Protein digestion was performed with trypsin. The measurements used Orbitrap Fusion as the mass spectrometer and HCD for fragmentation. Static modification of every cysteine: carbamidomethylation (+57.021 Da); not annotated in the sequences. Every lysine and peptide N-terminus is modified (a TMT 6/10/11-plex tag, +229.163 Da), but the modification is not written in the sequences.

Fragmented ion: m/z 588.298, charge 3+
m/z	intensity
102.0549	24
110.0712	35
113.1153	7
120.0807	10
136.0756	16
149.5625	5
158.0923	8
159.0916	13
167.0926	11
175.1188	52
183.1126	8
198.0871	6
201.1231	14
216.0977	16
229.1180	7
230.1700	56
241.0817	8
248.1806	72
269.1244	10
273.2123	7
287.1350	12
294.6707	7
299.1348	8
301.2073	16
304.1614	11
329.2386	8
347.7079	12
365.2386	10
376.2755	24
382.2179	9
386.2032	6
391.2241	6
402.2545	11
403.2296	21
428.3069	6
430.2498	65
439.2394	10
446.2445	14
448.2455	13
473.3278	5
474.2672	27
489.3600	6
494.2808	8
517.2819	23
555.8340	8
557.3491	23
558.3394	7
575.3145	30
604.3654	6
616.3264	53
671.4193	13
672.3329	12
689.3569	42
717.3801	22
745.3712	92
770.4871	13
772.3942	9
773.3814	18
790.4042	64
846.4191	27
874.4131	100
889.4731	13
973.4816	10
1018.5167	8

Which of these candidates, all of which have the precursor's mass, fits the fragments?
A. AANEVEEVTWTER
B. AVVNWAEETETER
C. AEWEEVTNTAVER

Option C, AEWEEVTNTAVER.

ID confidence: 0.99
Annotated peaks:
y1 175.1188
y2 304.1614
y3 403.2296
y4 474.2672
y5 575.3145
y6 689.3569
y7 790.4042
y8 889.4731
y9 1018.5167
b1 301.2073
b2 430.2498
b3 616.3264
b4 745.3712
b5 874.4131
b6 973.4816
y1-17 158.0923
y2-17 287.1350
y3-17 386.2032
y6-17 672.3329
y7-18 772.3942
y7-17 773.3814
a1 273.2123
a2 402.2545
a4 717.3801
a5 846.4191
internal VT-18 183.1126
internal TN-18 198.0871
internal VT 201.1231
internal TN 216.0977
internal EV 229.1180
imm(E) 102.0549
imm(W) 159.0916
whole tag 230.1700
Likely interfering peptide: VVEHSNVVINLVGR [z=3] - b2 428.3069, b3 557.3491, y5 558.3394, y6 671.4193, y7 770.4871